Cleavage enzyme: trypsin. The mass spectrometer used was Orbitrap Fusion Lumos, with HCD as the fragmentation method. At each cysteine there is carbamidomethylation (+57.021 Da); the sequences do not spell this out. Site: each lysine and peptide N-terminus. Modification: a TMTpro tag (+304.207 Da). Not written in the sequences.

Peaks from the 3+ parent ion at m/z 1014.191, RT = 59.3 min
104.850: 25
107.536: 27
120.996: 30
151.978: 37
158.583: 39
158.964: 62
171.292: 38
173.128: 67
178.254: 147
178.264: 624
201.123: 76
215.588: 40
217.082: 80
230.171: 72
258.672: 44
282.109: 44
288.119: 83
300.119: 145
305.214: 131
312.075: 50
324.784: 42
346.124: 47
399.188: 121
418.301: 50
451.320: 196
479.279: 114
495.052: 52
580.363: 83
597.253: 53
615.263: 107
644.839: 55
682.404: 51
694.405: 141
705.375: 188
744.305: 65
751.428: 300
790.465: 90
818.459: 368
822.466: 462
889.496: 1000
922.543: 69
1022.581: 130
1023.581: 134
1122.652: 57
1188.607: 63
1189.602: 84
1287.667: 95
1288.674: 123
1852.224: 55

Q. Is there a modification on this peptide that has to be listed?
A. Modifications to report: none.

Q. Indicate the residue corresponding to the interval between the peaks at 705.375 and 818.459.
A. The observed gap, 113.084, agrees with the residue mass of leucine or isoleucine (L/I), 113.084.

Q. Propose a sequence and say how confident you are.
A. SSPEIAPSDVTDESEAVTVAGNEK [99%]

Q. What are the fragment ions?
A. internal-VT-CO at 173.128 | internal-VT at 201.123 | internal-TD at 217.082 | internal-PSD-H2O at 282.109 | internal-SEA at 288.119 | internal-PSD at 300.119 | intact tag at 305.214 | internal-TDE at 346.124 | internal-PSDV at 399.188 | y1 at 451.320 | b2 at 479.279 | y2 at 580.363 | internal-PSDVTD at 615.263 | y3 at 694.405 | b4 at 705.375 | y4 at 751.428 | a5 at 790.465 | b5 at 818.459 | y5 at 822.466 | b6 at 889.496 | y7 at 1022.581 | y7 isotope at 1023.581 | b9 at 1188.607 | b9 isotope at 1189.602 | b10 at 1287.667 | b10 isotope at 1288.674

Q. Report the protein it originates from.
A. Epidermal growth factor receptor substrate 15 (Eps15, P42567), residues 561 to 584.